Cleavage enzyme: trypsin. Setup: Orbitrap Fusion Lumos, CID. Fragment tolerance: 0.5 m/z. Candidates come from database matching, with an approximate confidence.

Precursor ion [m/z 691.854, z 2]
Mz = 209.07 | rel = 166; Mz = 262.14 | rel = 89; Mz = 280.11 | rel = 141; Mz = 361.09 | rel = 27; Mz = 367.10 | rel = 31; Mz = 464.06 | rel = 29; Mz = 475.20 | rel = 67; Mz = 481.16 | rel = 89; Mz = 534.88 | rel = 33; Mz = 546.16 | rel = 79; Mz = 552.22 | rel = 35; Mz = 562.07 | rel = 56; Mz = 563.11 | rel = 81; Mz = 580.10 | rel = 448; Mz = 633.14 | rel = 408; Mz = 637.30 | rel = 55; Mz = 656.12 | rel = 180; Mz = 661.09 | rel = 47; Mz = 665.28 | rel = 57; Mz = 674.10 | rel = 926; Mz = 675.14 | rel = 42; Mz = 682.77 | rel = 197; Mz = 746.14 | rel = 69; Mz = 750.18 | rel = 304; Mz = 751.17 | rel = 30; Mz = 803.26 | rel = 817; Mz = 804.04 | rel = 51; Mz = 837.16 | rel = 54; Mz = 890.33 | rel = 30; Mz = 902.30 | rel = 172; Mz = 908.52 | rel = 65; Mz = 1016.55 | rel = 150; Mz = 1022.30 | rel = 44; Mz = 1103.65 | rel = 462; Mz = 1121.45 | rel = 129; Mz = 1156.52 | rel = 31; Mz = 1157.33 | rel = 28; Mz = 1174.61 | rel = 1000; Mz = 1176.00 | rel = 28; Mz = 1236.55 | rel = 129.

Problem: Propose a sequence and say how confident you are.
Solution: AHASNVGISANVDK
Est. probability: 99%

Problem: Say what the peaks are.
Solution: {"209.07": "b2", "262.14": "y2", "280.11": "b3", "361.09": "y3", "367.10": "b4", "464.06": "b5-17", "475.20": "y4", "481.16": "b5", "546.16": "y5", "562.07": "b6-18", "563.11": "b6-17", "580.10": "b6", "633.14": "y6", "637.30": "b7", "656.12": "y13^2", "682.77": "precursor-18^2", "750.18": "b8", "751.17": "b8 M+1", "803.26": "y8", "890.33": "b10-18", "902.30": "y9", "908.52": "b10", "1016.55": "y10", "1022.30": "b11", "1103.65": "y11", "1121.45": "b12", "1156.52": "y12-18", "1157.33": "y12-18 M+1", "1174.61": "y12", "1236.55": "b13"}

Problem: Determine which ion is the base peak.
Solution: Peak at m/z 1174.61, assigned y12: the last 12 residues (ASNVGISANVDK), charge 1+.